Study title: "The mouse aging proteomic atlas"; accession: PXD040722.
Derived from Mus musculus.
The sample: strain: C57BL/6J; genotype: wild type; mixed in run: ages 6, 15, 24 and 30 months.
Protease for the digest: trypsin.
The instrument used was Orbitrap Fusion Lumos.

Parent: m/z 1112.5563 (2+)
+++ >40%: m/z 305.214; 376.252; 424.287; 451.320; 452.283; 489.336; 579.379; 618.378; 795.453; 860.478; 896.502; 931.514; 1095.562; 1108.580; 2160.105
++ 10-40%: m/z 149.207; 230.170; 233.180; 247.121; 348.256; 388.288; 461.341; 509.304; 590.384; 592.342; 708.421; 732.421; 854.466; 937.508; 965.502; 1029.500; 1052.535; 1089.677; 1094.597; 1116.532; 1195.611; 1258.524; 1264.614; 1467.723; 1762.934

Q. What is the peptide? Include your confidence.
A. [+304.2071]-FGM[+15.9949]TSGQSPDTSEQK[+304.2071], 99%

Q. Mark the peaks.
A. 305.214 intact tag, 424.287 a1, 451.320 y1, 452.283 b1, 509.304 b2, 579.379 y2, 592.342 b3-CH4SO, 708.421 y3, 795.453 y4, 896.502 y5, 965.502 b7-CH4SO, 1029.500 b7, 1052.535 b8-CH4SO, 1108.580 y7, 1116.532 b8, 1195.611 y8, 1264.614 b10-CH4SO, 1467.723 y11